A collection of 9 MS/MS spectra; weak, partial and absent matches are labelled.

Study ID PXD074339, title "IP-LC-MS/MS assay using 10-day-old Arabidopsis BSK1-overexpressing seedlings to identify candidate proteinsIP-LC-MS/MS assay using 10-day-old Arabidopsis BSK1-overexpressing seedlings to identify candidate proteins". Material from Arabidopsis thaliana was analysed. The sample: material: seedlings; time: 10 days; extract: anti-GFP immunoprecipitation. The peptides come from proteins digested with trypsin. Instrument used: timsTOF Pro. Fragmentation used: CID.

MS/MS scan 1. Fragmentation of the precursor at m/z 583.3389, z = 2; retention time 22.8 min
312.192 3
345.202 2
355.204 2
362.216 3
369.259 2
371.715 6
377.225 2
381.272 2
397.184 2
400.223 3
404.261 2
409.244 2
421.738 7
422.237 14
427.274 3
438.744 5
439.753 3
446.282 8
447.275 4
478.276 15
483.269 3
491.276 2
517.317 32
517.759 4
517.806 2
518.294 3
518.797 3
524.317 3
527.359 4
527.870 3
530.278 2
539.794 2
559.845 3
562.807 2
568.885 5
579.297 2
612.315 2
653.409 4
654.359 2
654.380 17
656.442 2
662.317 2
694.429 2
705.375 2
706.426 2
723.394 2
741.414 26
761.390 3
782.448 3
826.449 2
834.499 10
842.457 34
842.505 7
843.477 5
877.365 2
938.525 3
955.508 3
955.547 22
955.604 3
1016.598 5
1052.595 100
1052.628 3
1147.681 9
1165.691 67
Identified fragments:
446.282	y4
517.317	y5 +A
654.380	y6 +H
741.414	y7 +S
842.457	y8 +T
421.738	y8^2
955.547	y9 +I
478.276	y9^2
1052.595	y10 +P
723.394	y7-18
938.525	y9-17
517.806	y10-18^2
518.294	y10-17^2
1165.691	prec
518.797	y10-17^2 iso1
Best match: IPITSHASLAR
Estimated probability: 0.99

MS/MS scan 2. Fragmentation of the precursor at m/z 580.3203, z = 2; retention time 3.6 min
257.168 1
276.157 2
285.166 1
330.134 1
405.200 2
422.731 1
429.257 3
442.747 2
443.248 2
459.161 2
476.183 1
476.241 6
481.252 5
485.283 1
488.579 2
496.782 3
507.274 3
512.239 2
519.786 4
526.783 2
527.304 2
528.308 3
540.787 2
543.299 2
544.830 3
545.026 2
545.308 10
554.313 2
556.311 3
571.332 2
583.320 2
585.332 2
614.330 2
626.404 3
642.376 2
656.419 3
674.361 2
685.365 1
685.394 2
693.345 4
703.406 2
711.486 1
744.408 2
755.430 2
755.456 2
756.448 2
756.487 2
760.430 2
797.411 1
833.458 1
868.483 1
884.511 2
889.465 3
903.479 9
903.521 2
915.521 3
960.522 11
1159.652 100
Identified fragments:
276.157	y2 +EK
405.200	y3 +E
476.241	y4 +A
703.406	y6 +KV
889.465	y7 +E(cam)
960.522	y8 +A
585.332	b5
755.430	b7 +VA
442.747	b8^2 +E
507.274	b9^2 +E
685.394	y6-18
443.248	b8^2 iso1
Best match: AKAE(cam)KVAEEK
Estimated probability: 0.15
Next best: AK(cam)AEKVAEEK (prob. 0.10); (cam)-AKAEKVAEEK (prob. 0.05); AKAEK(cam)VAEEK (prob. 0.05)

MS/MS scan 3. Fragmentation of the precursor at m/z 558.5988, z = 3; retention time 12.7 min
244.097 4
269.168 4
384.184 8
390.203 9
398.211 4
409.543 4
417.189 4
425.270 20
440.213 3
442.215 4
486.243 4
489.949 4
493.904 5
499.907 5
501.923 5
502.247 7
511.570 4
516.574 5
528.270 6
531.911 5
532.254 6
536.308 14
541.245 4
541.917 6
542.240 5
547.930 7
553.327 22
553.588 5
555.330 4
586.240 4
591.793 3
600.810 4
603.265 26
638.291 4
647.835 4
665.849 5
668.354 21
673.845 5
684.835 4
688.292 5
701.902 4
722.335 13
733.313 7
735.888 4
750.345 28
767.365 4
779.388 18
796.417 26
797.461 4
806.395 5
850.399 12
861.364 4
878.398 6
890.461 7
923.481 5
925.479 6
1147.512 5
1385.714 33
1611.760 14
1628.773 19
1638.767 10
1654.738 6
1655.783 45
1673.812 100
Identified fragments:
425.270	y3 +HLR
553.327	y4 +Q
668.354	y5 +D
796.417	y6 +Q
600.810	y9^2 +EFQ
603.265	b4
878.398	b6 +FQ
750.345	b11^2
536.308	y4-17
779.388	y6-17
390.203	y6-17^2
591.793	y9-18^2
586.240	b4-17
733.313	b5-17
861.364	b6-17
850.399	a6
1673.812	prec
Best match: (cam)-C(cam)QKEFQQDQHLR
Estimated probability: 0.30
Next best: C(cam)QK(cam)EFQQDQHLR (prob. 0.30); C(cam)QKE(cam)FQQDQHLR (prob. 0.10)

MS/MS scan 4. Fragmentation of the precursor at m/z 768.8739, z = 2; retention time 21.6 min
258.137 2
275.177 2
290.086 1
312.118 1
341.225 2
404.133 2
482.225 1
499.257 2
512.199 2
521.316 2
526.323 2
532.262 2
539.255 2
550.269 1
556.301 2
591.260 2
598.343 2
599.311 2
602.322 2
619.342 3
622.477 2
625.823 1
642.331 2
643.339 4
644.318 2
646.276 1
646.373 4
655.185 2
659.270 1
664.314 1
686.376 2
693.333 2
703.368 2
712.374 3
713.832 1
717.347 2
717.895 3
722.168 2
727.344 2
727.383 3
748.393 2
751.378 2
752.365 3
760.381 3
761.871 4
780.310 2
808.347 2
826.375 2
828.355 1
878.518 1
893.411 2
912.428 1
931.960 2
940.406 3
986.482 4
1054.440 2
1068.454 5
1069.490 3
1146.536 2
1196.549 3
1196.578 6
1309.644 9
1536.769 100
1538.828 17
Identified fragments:
940.406	y7
1068.454	y8 +Q
1196.549	y9 +K
1309.644	y10 +I
341.225	b3 +NLI
986.482	b8
808.347	y6-18
760.381	prec-17^2
1536.769	prec
Best match: NLIKQNC(cam)DQFEK
Estimated probability: 0.65

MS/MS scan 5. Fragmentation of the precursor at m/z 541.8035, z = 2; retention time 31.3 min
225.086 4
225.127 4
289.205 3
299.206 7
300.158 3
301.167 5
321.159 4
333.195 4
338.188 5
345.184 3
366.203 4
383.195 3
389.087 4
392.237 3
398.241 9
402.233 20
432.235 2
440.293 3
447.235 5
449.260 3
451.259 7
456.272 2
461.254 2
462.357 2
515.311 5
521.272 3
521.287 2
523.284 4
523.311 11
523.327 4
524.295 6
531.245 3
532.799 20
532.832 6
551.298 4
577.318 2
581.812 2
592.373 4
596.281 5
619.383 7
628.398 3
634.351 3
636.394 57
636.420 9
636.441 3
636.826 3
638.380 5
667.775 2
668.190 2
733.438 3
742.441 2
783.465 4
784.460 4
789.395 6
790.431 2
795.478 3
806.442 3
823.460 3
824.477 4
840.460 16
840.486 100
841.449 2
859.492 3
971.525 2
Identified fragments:
338.188	y2 +YR
523.311	y3 +K(cam)
636.394	y4 +I
783.465	y5 +F
392.237	y5^2
840.486	y6 +G
300.158	b3 +EIG
447.235	b4 +F
321.159	y2-17
823.460	y6-17
225.127	b2-18
Best match: EIGFIK(cam)YR
Estimated probability: 0.65

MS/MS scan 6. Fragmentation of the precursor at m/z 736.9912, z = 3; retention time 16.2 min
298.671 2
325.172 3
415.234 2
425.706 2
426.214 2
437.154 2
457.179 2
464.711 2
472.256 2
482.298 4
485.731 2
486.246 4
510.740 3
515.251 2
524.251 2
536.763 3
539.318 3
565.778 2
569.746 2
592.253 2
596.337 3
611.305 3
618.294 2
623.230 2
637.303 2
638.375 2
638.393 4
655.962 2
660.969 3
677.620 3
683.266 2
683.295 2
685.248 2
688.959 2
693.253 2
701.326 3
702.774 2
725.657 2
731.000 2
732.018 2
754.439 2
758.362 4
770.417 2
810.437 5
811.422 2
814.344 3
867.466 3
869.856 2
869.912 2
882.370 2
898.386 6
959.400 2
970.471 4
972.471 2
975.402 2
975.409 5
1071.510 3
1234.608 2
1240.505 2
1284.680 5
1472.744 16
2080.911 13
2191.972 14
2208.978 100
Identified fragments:
638.375	y6
810.437	y8 +GD
970.471	y9 +C(cam)
485.731	y9^2
1071.510	y10 +T
2080.911	y19
415.234	b4
472.256	b5 +G
975.402	b10
569.746	b11^2 +Y
731.000	prec-18^3
2208.978	prec
Best match: GATK(cam)GGNDGC(cam)YTC(cam)GDVGHVAR
Estimated probability: 0.20
Next best: (cam)-GATKGGNDGC(cam)YTC(cam)GDVGHVAR (prob. 0.10); GATKGGND(cam)GC(cam)YTC(cam)GDVGHVAR (prob. 0.05)

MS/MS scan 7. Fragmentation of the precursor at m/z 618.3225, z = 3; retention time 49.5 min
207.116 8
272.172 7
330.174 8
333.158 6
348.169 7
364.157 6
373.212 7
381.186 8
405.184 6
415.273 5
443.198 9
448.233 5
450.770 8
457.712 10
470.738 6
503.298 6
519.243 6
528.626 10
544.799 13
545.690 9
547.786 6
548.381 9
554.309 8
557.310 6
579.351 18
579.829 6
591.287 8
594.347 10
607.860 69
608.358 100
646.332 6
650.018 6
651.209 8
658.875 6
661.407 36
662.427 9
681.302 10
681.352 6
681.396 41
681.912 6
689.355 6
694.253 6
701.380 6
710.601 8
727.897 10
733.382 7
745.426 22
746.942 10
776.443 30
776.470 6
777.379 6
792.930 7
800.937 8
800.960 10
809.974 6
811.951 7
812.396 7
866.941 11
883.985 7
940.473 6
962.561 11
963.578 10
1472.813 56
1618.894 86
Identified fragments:
776.443	y6
579.351	y9^2 +PVK(cam)
607.860	y10^2 +G
681.396	y11^2 +F
745.426	y12^2 +Q
1618.894	y13 +E
364.157	b3 +SFE
1472.813	y12-17
800.937	y13-18^2
207.116	a2
405.184	internal FEQ
608.358	y10^2 iso1
Best match: SFEQFGPVK(cam)DIYLPR
Estimated probability: 0.40

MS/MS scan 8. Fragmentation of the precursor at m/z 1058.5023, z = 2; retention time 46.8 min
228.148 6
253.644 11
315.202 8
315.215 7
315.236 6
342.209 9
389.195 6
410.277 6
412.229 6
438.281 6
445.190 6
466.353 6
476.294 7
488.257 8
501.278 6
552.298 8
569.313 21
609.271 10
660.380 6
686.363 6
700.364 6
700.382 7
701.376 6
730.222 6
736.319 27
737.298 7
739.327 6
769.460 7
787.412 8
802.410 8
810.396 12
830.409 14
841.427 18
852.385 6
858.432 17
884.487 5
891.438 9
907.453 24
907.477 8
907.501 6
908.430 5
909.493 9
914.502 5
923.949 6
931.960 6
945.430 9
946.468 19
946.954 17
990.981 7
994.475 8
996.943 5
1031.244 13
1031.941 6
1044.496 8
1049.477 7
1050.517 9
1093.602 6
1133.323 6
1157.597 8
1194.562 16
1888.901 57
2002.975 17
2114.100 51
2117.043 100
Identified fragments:
315.202	y3 +PAK
501.278	y5 +GE
830.409	y9
1888.901	y19
438.281	b4
569.313	b5 +M
700.364	b6 +M
858.432	b8 +SA
1044.496	b10 +GE
552.298	b5-17
Best match: INPIMMSAGELESGNAGEPAK
Estimated probability: 0.90

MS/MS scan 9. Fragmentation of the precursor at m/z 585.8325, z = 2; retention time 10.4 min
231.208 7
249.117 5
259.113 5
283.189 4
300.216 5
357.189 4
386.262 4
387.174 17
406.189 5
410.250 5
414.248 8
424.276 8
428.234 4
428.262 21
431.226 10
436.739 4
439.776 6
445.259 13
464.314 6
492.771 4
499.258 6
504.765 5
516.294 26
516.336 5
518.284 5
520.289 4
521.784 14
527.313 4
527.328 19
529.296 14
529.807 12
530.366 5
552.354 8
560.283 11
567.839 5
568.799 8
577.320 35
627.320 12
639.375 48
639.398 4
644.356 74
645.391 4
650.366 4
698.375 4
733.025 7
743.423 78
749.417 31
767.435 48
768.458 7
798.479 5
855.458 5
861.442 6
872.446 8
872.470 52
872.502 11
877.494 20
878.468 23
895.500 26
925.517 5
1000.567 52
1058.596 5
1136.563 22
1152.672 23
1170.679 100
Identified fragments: nothing assigned
Best match: no peptide assigned